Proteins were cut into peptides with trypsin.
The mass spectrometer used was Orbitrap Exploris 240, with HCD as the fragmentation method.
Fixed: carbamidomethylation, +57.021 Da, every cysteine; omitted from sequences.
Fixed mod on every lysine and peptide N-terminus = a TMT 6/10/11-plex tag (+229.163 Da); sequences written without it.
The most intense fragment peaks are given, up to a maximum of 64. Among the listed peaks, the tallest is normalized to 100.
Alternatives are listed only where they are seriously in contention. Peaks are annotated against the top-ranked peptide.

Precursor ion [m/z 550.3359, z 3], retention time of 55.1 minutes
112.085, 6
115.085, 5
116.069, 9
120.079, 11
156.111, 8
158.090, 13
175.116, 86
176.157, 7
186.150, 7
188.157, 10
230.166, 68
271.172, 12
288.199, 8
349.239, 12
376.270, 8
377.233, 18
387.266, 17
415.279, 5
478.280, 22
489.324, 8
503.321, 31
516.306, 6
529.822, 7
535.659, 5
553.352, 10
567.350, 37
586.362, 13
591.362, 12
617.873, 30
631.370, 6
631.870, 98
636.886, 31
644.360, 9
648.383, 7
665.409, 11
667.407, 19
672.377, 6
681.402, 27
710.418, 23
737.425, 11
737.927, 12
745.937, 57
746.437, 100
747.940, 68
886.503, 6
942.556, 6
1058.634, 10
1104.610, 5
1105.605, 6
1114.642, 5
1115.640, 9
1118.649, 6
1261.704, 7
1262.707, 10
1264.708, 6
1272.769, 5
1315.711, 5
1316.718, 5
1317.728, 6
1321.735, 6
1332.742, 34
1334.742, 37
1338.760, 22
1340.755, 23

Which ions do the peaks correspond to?
175.116 is y1 +R; 288.199 is y2 +I; 387.266 is y3 +V; 516.306 is y4 +E; 644.360 is y5 +Q; 1058.634 is y7 +GK; 529.822 is y7²⁺; 586.362 is y8²⁺ +L; 1272.769 is y9 +T; 636.886 is y9²⁺; 377.233 is b1 +F; 478.280 is b2 +T; 591.362 is b3 +L; 648.383 is b4 +G; 503.321 is b5²⁺ +K; 567.350 is b6²⁺ +Q; 631.870 is b7²⁺ +E; 681.402 is b8²⁺ +V; 158.090 is y1-NH3; 271.172 is y2-NH3; 349.239 is a1; 415.279 is GK internal; 672.377 is GKQE internal; 112.085 is imm R-NH3; 120.079 is imm F; 230.166 is intact tag

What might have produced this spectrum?
1. FTLGKQEVIR	near certain

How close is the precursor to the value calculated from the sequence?
The calculated m/z equals 550.3432; accordingly, the error equals -13.3 ppm.

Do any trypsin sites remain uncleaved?
No cut occurred after K5, so the count is 1.

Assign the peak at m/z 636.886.
That's y9²⁺ at m/z 636.886, in other words the last 9 residues (TLGKQEVIR), charge 2+.

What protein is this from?
Peptidyl-prolyl cis-trans isomerase FKBP1A (Fkbp1a, P26883), residues 49 to 58.